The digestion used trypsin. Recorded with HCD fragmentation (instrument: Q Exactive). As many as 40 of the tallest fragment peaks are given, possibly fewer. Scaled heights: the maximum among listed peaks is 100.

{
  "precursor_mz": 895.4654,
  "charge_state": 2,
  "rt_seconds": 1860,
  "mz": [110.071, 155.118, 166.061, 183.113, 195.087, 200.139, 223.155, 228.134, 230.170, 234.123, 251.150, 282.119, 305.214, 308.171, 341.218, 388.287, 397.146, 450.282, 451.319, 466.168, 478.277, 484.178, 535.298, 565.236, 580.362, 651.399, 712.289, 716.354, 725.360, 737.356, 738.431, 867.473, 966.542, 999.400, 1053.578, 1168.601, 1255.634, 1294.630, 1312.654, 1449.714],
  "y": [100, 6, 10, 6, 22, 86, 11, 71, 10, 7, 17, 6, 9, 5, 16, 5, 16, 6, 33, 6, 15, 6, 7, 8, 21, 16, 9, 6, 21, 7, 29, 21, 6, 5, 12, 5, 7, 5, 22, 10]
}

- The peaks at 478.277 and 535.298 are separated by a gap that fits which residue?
  Here the gap is 57.021, a match for glycine (G) with its residue mass of 57.021.

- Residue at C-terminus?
  K = lysine.

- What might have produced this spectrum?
  NIIHGSDSVESAEK[TMTpro]
Confidence in the match: high, 99%
Not ruled out: -

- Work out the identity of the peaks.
  m/z 451.319: y1
m/z 580.362: y2
m/z 651.399: y3
m/z 738.431: y4
m/z 867.473: y5
m/z 966.542: y6
m/z 1053.578: y7
m/z 1168.601: y8
m/z 1255.634: y9
m/z 1312.654: y10
m/z 1449.714: y11
m/z 725.360: y11^2
m/z 228.134: b2
m/z 341.218: b3
m/z 478.277: b4
m/z 535.298: b5
m/z 737.356: b7
m/z 716.354: y11-18^2
m/z 200.139: a2
m/z 450.282: a4
m/z 195.087: int(HG)
m/z 223.155: int(IH-28)
m/z 251.150: int(IH)
m/z 282.119: int(HGS)
m/z 308.171: int(IHG)
m/z 397.146: int(HGSD)
m/z 110.071: imm(H)
m/z 305.214: whole tag

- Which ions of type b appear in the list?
  b2, b3, b4, b5 and b7.